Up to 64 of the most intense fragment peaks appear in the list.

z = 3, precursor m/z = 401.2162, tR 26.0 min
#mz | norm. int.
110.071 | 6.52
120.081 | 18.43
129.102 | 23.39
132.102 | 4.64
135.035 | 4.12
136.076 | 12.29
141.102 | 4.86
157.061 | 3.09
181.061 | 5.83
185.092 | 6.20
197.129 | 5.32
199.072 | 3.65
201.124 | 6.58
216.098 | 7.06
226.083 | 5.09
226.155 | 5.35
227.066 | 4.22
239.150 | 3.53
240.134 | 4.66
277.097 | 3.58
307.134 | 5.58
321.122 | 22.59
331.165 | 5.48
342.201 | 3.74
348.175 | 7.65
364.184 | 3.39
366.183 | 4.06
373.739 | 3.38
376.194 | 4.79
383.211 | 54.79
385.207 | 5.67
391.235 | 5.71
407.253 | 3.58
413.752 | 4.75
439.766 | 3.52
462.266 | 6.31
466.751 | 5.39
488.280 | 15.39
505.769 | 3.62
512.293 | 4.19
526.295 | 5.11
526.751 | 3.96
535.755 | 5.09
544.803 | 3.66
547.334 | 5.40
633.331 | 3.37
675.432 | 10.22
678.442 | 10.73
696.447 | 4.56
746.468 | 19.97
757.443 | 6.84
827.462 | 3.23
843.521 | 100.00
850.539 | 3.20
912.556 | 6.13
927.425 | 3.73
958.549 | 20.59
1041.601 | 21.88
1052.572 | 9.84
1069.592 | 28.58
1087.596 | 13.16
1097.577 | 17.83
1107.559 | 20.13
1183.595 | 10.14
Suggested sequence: NEDPAKRPKF 99%
Modified residues: none | Monoisotopic mass: 1200.6251 Da | Precursor error: +1.4 ppm | Matched intensity: 35%
Labelled peaks: y7 (843.521), y8 (958.549), y6 (746.468), imm F (120.081), y9 (1087.596), internal PAKRPK (678.442), y5 (675.432), a2 (216.098), y3 (391.235), y4 (547.334), b2-H2O (226.083), y7-NH3 2+ (413.752), b2-NH3 (227.066), y6 2+ (373.739)

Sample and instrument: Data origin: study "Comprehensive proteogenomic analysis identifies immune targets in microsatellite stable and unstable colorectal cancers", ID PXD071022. Species: Homo sapiens. Conditions of this sample: material: primary tumor tissue (colon); clinical group: colorectal signet ring cell carcinoma; extract: HLA class I peptides (W6/32 immunoprecipitation). Digestion: none; peptides measured without protease treatment. Recorded on Orbitrap Ascend.